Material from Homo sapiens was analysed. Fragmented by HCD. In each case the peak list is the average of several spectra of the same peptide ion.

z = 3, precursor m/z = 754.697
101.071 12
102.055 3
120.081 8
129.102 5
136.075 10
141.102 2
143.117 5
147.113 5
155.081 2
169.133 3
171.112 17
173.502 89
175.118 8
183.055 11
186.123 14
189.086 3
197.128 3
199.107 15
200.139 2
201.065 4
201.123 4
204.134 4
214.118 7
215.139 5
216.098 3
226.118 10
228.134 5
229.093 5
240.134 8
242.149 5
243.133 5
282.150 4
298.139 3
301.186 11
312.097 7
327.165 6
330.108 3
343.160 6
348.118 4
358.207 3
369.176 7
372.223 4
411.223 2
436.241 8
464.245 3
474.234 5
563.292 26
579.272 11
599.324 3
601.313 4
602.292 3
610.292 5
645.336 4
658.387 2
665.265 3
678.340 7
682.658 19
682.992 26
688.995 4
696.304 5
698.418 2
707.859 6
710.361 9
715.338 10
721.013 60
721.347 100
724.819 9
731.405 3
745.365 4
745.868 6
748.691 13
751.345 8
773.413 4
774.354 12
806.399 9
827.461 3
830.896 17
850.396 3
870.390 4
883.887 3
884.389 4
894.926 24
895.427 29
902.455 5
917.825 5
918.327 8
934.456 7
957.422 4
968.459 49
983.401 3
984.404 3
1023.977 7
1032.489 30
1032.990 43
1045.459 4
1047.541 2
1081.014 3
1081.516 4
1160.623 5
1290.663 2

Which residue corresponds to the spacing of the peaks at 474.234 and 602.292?
The step is 128.058; glutamine (Q) has residue mass 128.059 and matches it.

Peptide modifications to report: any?
Yes, the peptide has carbamidomethylation on C13.

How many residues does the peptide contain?
18 residues in total.

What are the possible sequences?
TPQFQLRPSYSSC[+57.0215]FPQYR, probability 0.99

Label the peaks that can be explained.
  101.071 Q immonium
  120.081 F immonium
  136.075 Y immonium
  171.112 a(2)
  175.118 y(1)
  199.107 b(2)
  282.150 y(4)++
  327.165 b(3)
  436.241 b(7)++
  474.234 b(4)
  563.292 y(4)
  602.292 b(5)
  696.304 y(11)++
  710.361 y(5)
  721.013 y(17)+++
  721.347 y(17)+++ 13C
  748.691 p-H2O+++
  774.354 y(12)++
  830.896 y(13)++
  850.396 b(14)++
  870.390 y(6)
  894.926 y(14)++
  895.427 y(14)++ 13C
  957.422 y(7)
  968.459 y(15)++
  1023.977 y(16)-NH3++
  1032.489 y(16)++
  1032.990 y(16)++ 13C
  1081.014 y(17)++
  1081.516 y(17)++ 13C